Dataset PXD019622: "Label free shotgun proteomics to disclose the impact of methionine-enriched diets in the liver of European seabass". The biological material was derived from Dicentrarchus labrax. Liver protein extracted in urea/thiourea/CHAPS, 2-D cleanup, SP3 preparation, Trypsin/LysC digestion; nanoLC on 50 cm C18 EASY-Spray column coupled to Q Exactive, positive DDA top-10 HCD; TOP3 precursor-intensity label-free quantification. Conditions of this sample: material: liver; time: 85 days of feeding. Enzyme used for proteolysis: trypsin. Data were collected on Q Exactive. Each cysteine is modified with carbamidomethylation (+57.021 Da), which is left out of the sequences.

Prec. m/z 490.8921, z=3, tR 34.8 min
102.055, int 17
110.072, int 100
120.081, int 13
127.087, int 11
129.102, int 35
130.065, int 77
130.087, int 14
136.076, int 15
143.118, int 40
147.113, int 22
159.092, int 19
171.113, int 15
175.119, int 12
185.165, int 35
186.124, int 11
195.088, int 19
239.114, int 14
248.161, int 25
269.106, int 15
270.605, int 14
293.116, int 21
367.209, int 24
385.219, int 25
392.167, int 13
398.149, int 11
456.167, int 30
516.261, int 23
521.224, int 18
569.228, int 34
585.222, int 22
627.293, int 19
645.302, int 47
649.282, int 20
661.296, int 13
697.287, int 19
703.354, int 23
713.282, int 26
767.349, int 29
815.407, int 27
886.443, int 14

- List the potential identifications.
  HGM(+15.99)WGAGLEMHTK (0.95)

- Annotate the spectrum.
  * 147.113 = y1
* 248.161 = y2
* 385.219 = y3
* 516.261 = y4
* 645.302 = y5
* 815.407 = y7
* 886.443 = y8
* 195.088 = b2
* 585.222 = b5
* 293.116 = b5^2
* 713.282 = b7
* 129.102 = y1-H2O
* 130.087 = y1-NH3
* 367.209 = y3-H2O
* 627.293 = y5-H2O
* 521.224 = b5-CH4SO
* 649.282 = b7-CH4SO
* 143.118 = int GL-CO
* 171.113 = int GL
* 239.114 = int HT
* 269.106 = int MH
* 398.149 = int EMH
* 102.055 = Imm-E
* 110.072 = Imm-H
* 159.092 = Imm-W

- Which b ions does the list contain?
  b2, b5 and b7.

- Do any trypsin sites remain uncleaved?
  Missed cleavages: none.

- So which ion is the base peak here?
  At m/z 110.072: Imm-H, corresponding to the immonium ion of histidine.